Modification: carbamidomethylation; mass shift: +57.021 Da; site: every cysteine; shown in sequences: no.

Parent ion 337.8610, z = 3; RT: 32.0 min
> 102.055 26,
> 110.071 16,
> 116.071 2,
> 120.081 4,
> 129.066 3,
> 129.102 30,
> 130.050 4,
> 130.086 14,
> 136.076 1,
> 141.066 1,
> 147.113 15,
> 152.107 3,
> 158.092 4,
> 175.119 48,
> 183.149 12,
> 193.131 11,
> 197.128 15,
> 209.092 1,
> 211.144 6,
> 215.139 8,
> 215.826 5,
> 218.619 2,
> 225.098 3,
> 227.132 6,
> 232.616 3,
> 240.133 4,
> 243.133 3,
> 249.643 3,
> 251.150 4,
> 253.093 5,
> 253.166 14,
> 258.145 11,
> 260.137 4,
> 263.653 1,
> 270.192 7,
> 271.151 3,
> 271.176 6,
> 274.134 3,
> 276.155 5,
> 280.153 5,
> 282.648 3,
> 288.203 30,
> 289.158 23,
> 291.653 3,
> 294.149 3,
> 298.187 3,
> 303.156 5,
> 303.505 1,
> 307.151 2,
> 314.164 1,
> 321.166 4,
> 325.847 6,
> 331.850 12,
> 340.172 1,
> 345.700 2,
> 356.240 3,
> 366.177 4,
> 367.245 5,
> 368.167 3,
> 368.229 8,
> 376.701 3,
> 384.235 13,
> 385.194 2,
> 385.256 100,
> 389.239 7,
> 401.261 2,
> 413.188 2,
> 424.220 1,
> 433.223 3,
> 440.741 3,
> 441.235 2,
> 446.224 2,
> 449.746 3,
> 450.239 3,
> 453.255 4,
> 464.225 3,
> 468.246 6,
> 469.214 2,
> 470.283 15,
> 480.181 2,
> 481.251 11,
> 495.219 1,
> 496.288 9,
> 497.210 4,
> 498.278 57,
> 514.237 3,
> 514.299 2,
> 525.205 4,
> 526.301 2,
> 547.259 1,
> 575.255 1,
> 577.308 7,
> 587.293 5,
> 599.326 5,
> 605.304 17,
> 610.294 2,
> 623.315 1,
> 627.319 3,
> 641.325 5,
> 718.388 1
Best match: LRNNEPIR (0.99)
PTMs: none; Molecular formula: C42H74N16O13; Theoretical neutral mass: 1010.5621 Da; Precursor error: -0.9 ppm; Bonds covered: 7 of 7; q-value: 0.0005; Neutral mass: 1010.561 Da; Residues whose order the peaks leave open: none
Explained peaks: 102.055: immonium E; 158.092: y1-NH3; 175.119: y1; 183.149: internal PI-CO; 193.131: y3++; 211.144: internal PI; 249.643: b4++; 253.166: b2-NH3; 270.192: b2; 271.151: internal RN; 271.176: y2-NH3; 288.203: y2; 314.164: b5++; 356.240: a3; 367.245: y3-H2O; 368.229: y3-NH3; 384.235: b3; 385.194: internal RNN; 385.256: y3; 440.741: y7-H2O++; 441.235: y7-NH3++; 449.746: y7++; 470.283: a4; 481.251: b4-NH3; 496.288: y4-H2O; 498.278: b4; 514.237: internal RNNE; 514.299: y4; 599.326: a5; 610.294: b5-NH3; 627.319: b5

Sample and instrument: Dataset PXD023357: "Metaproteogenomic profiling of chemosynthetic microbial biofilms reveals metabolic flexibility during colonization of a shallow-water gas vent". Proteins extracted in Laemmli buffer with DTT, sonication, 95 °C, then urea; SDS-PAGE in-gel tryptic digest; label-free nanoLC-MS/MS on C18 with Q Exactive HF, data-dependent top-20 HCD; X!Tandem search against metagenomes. Conditions of this sample: organism: microbial mat metagenome (Epsilon- and Gammaproteobacteria); material: filamentous microbial biofilm; setting: shallow-water marine gas vent, about 3 m depth; extract: total protein, Laemmli buffer and urea, in-gel trypsin digest; method: label-free nanoLC-MS/MS, C18, Q Exactive HF, data-dependent acquisition. Digestion of the proteins employed trypsin.